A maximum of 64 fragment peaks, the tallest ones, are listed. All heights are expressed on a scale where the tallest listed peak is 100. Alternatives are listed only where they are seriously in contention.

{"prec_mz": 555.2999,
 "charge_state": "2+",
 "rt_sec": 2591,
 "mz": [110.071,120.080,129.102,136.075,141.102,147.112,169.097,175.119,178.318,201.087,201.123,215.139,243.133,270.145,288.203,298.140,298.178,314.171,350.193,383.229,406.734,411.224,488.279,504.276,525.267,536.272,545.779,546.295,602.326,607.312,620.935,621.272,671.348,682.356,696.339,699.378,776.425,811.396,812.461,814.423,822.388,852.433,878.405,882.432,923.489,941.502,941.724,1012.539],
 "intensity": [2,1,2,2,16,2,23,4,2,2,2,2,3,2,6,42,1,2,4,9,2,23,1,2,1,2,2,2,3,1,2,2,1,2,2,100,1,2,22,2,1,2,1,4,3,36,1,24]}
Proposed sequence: PAELPNAELR (0.99)
Mods: none
Precursor error: -2.2 ppm
Share of listed intensity explained: 89%
Bond coverage: 8 of 9
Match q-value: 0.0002
Neutral mass: 1108.585 Da
Residues whose order the peaks leave open: A7-E8
Assigned peaks:
175.119,y1+
288.203,y2+
488.279,y4+
602.326,y5+
699.378,y6+
350.193,y6++
812.461,y7+
406.734,y7++
941.502,y8+
1012.539,y9+
169.097,b2+
298.140,b3+
411.224,b4+
682.356,y6-NH3+
923.489,y8-H2O+
141.102,a2+
270.145,a3+
383.229,a4+
546.295,parent-H2O++
201.087,internal AE
215.139,internal EL-CO
243.133,internal EL
314.171,internal AEL
525.267,internal PNAEL

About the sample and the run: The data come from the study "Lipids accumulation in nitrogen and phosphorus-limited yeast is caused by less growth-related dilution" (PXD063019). Species in the dataset: Yarrowia lipolytica and Rhodotorula toruloides. Sample details: strain: IFO0880; material: cells; method: label-free data-dependent acquisition, Orbitrap Fusion Lumos. The digest was prepared with trypsin. Fragmentation was carried out by HCD.